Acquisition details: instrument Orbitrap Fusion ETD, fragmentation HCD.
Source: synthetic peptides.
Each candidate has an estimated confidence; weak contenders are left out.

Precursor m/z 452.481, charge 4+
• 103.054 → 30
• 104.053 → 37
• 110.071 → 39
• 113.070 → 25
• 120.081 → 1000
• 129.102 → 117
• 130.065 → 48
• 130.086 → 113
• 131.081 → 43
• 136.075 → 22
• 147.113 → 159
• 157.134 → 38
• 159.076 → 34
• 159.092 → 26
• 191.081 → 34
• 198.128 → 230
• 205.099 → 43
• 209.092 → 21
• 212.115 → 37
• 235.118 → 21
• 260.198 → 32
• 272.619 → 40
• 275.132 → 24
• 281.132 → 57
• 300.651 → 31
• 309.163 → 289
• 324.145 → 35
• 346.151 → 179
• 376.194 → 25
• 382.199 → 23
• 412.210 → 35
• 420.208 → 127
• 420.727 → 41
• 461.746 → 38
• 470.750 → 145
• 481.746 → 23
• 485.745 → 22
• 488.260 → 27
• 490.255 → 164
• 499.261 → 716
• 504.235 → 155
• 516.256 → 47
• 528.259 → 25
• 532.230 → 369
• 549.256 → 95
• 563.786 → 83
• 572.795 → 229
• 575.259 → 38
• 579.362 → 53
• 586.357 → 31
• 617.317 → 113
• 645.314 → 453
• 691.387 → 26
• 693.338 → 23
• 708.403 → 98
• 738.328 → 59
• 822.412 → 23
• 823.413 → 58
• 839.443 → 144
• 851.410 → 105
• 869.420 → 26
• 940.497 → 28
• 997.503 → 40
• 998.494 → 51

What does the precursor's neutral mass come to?
It is 1805.895 Da, since (m/z − 1.00728) × 4 gives that value.

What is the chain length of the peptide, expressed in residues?
14 residues long.

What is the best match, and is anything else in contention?
EPHWLFGTMERYLK
Confidence: 99%

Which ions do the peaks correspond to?
104.053 imm M, 110.071 imm H, 120.081 imm F, 129.102 y1-H2O, 130.086 y1-NH3, 131.081 int GT-CO, 136.075 imm Y, 147.113 y1, 159.076 int GT, 159.092 imm W, 205.099 int FG, 209.092 b2-H2O, 235.118 int PH, 260.198 y2, 324.145 int HW, 346.151 b3-H2O, 382.199 y9+++, 461.746 y7-H2O++, 470.750 y7++, 490.255 y8-H2O++, 499.261 y8++, 532.230 b4-H2O, 563.786 y9-H2O++, 572.795 y9++, 579.362 y4, 645.314 b5-H2O, 708.403 y5, 822.412 y6-NH3, 839.443 y6, 940.497 y7